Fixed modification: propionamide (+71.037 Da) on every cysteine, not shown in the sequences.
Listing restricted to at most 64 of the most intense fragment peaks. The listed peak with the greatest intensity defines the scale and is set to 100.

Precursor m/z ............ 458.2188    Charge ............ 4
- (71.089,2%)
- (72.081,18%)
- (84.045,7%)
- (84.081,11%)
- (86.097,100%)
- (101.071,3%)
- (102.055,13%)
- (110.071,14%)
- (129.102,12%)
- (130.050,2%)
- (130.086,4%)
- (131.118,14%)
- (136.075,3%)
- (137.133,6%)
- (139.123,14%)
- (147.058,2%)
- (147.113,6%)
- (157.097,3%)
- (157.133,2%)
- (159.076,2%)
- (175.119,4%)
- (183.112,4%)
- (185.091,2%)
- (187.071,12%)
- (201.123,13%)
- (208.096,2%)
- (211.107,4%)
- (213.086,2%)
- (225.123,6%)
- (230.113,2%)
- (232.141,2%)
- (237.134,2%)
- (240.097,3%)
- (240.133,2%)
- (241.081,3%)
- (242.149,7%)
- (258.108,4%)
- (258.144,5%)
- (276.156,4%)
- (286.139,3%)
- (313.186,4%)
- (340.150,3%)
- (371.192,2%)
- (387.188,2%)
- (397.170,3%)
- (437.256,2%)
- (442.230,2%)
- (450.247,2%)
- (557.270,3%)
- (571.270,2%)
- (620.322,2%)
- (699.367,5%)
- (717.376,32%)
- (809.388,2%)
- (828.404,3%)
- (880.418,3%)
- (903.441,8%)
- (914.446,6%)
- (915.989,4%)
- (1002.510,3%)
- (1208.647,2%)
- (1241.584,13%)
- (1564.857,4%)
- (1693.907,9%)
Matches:
1) VHSQGPHHVCELCNK	60%
2) QQEEMLGLQEEAPAEK	15%
Different peptides fit this precursor.
Assignments for the leading candidate:
* 147.113 = y1
* 237.134 = b2
* 880.418 = b8
* 129.102 = y1-H2O
* 130.086 = y1-NH3
* 72.081 = immonium V
* 84.045 = immonium E-H2O
* 84.081 = immonium K-NH3
* 86.097 = immonium L/I
* 101.071 = immonium Q
* 102.055 = immonium E
* 110.071 = immonium H
Likely interfering peptide: IQEVGEPSKEEK (3+, m/z 458.24): b2 242.149, y2 276.156, b3 371.192, y5 620.322, y6 717.376, y8 903.441, y9 1002.510

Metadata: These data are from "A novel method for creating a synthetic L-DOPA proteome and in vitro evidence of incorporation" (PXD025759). Taxonomy: Homo sapiens. Conditions of this sample: strain: SH-SY5Y; material: cell lysate tryptic digest (pooled, untreated cells); treatment: none (unconverted control digest); dose: none. Protease: trypsin. Acquisition was done on Q Exactive.